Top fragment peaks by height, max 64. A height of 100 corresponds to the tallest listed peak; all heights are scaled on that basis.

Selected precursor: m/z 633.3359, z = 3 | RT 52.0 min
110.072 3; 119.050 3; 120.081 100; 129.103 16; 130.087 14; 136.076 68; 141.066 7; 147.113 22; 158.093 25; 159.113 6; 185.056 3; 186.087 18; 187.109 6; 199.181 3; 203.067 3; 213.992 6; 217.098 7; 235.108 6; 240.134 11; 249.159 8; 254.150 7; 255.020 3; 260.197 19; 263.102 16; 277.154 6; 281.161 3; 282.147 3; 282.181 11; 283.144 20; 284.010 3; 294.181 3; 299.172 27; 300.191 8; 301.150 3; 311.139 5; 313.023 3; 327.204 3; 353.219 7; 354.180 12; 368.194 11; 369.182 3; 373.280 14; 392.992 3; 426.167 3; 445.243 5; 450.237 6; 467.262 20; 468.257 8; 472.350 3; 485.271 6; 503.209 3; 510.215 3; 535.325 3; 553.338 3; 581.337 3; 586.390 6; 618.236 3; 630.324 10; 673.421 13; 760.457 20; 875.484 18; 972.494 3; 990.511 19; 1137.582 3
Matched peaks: y1 +K at 147.11; y2 +L at 260.20; y3 +I at 373.28; y4 +V at 472.35; y5 +N at 586.39; y6 +S at 673.42; y7 +S at 760.46; y8 +D at 875.48; y9 +D at 990.51; y10 +F at 1137.58; b2 +NA at 186.09; b3 +I at 299.17; b5 +SV at 485.27; y1-H2O at 129.10; y1-NH3 at 130.09; y9-H2O at 972.49; b3-H2O at 281.16; b3-NH3 at 282.15; b4-H2O at 368.19; b4-NH3 at 369.18; b5-H2O at 467.26; a2 at 158.09; internal SV-CO at 159.11; internal DS-H2O at 185.06; internal SV at 187.11; internal DS at 203.07; internal FD-CO at 235.11; internal LY-CO at 249.16; internal FD at 263.10; internal LY at 277.15; internal ISV-H2O at 282.18; internal YF-CO at 283.14; internal ISV at 300.19; internal SNV at 301.15; internal YF at 311.14; internal NVI at 327.20; internal YFD at 426.17; imm. F at 120.08; imm. Y at 136.08
Candidate: NAISVLYFDDSSNVILK (0.99)
Mods: none | Chemical formula: C86H136N20O28 | Calculated monoisotopic mass: 1896.9833 Da | Mass error: +1.4 ppm | Matched intensity: 82% | Cleavages seen: 13 of 16

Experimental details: Origin (species): Homo sapiens. Peptide fragmentation: HCD.